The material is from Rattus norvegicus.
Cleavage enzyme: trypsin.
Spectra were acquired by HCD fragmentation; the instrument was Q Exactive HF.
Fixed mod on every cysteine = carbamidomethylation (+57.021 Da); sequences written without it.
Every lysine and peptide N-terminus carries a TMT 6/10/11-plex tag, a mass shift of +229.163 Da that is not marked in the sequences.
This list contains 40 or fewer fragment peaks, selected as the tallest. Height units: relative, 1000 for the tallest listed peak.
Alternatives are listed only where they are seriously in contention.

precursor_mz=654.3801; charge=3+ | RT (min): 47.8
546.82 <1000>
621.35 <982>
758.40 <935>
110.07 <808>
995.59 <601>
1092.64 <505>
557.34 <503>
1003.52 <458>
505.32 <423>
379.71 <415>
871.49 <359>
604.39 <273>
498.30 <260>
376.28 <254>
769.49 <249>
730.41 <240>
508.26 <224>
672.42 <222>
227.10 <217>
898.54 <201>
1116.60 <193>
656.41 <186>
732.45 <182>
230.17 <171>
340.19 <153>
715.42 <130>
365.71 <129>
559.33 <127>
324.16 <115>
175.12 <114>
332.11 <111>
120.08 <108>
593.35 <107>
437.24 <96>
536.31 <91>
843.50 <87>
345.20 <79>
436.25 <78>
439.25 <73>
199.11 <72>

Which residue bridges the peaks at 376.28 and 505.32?
For a gap of 129.04, the match is glutamate (E), with residue mass 129.04.

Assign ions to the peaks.
intact tag	230.17
y1	376.28
y2	505.32
b3	559.33
y3	604.39
b4	672.42
y4-NH3	715.42
y4	732.45
b7	1003.52
b8	1116.60

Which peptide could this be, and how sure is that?
TEVLSEDLLQVEK
Certainty: 99%
Likely interfering peptide: DYLHLPPEIVPATLR [z=3] - y1 175.12, b2 508.26, y5 557.34, b3 621.35, y6 656.41, b4 758.40, y7 769.49, b5 871.49, y8 898.54, y9 995.59, y10 1092.64